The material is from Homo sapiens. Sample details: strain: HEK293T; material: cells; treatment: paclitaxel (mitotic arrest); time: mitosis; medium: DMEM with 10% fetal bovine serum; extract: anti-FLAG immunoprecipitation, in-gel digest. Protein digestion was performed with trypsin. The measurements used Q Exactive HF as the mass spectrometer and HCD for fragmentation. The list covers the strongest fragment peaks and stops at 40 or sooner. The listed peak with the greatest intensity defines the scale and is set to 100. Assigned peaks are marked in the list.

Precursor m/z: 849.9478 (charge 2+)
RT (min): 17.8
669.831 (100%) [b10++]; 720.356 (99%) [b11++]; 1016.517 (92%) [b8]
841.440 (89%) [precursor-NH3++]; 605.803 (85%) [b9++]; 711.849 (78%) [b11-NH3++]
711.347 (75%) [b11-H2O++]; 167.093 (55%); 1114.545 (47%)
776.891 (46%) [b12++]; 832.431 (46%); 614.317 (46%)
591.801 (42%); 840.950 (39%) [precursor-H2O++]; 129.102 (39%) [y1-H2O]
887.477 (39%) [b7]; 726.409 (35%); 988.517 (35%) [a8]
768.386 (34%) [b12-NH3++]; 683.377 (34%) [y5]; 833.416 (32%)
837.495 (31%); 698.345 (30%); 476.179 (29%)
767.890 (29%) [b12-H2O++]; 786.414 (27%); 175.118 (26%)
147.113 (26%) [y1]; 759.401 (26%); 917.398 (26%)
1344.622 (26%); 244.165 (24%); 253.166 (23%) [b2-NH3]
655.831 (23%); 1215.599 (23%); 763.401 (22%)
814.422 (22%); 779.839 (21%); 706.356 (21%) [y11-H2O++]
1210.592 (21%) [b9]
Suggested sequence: LRENVFQEH[+57.0215]QTLK
Conf.: 90%
Formula: C74H119N23O23; Monoisotopic mass: 1697.8849 Da; Intensity explained: 60%; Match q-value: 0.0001; Protein: Src substrate cortactin (CTTN, Q14247); Protein's organism: Homo sapiens; Observed mass: 1697.881 Da; Order taken from the database: L1-Q7